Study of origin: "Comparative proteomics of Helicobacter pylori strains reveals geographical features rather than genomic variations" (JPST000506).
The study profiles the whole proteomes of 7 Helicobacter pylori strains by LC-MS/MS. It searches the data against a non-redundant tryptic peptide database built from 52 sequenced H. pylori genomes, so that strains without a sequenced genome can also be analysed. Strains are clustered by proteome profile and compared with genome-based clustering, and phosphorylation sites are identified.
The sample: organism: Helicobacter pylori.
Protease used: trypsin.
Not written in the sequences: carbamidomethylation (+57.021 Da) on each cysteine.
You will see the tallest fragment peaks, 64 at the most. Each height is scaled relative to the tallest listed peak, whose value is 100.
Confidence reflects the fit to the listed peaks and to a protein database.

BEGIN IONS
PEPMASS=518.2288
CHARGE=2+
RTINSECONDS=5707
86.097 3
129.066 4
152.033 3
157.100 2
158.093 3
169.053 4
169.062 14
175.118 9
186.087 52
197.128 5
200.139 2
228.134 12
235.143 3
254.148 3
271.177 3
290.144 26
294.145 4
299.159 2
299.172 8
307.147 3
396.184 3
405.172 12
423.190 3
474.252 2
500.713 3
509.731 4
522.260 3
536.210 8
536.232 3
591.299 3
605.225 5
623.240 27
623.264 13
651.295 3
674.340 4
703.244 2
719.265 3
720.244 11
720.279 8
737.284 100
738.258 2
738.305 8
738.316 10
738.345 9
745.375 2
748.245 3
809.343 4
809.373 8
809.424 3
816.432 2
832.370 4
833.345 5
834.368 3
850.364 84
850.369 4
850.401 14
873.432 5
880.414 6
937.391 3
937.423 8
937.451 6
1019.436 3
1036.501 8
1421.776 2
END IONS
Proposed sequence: GQINSMDDR (99%)
Mods: none; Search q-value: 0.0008; Species: Helicobacter pylori; Residues whose order the peaks leave open: G1-Q2
Explained peaks: {"L/I immonium": 86.10, "a2": 158.09, "b2-NH3": 169.06, "y1": 175.12, "b2": 186.09, "int IN-CO": 200.14, "int IN": 228.13, "a3": 271.18, "y2": 290.14, "b3": 299.17, "b4-NH3": 396.18, "y3": 405.17, "y4": 536.21, "y5-H2O": 605.23, "y5": 623.24, "y6": 737.28, "y7-NH3": 833.35, "y7": 850.37}